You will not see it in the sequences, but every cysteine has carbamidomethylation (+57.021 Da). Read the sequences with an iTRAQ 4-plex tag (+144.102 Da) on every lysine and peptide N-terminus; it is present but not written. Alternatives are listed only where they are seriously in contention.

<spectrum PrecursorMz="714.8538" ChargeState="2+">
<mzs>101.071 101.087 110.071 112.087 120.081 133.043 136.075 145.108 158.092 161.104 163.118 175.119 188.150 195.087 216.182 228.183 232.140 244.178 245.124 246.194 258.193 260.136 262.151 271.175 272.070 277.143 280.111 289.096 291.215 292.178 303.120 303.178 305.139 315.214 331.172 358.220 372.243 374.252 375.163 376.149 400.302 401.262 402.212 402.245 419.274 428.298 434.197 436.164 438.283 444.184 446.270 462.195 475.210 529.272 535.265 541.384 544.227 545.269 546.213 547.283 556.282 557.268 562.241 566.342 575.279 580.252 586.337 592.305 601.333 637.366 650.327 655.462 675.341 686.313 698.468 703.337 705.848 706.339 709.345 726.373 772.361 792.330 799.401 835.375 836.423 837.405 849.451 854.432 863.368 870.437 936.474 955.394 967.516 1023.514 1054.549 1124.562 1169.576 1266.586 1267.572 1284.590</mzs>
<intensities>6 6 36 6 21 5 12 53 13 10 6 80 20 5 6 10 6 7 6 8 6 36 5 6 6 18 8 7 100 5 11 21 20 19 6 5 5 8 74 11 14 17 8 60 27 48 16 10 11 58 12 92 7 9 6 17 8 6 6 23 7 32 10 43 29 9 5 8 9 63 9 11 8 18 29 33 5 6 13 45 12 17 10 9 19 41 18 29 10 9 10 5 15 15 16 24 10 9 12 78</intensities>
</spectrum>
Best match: CTSSPDYLVSR [90%]
Modified residues: only the fixed ones; Chemical formula: C57[13C]3H97N16[15N]O21S; Theoretical neutral mass: 1427.6837 Da; Matched intensity: 21%; Bond coverage: 8 of 10; Protein: Huntingtin-interacting protein 1-related protein (Hip1r, Q9JKY5); Taxon: Mus musculus; Measured neutral mass: 1427.693 Da
Ion assignments: Imm-R-NH3 at 112.09, Imm-C(cam) at 133.04, Imm-Y at 136.08, intact tag at 145.11, y1-NH3 at 158.09, y1 at 175.12, y2-NH3 at 245.12, y2 at 262.15, a1 at 277.14, b1 at 305.14, b3-H2O at 475.21, b4-H2O at 562.24, b4 at 580.25, y5 at 637.37, precursor-H2O 2+ at 705.85, precursor-NH3 2+ at 706.34, b6 at 792.33, y7 at 849.45, y8 at 936.47, b7 at 955.39, y9 at 1023.51, y10 at 1124.56

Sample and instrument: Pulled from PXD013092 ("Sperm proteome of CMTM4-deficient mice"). Organism of origin: Mus musculus. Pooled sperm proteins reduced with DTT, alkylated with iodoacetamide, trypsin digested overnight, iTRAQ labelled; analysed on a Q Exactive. Experimental condition: material: sperm; itraq mix: Cmtm4 knockout and wild type. Protease for the digest: trypsin. Instrument used: Q Exactive.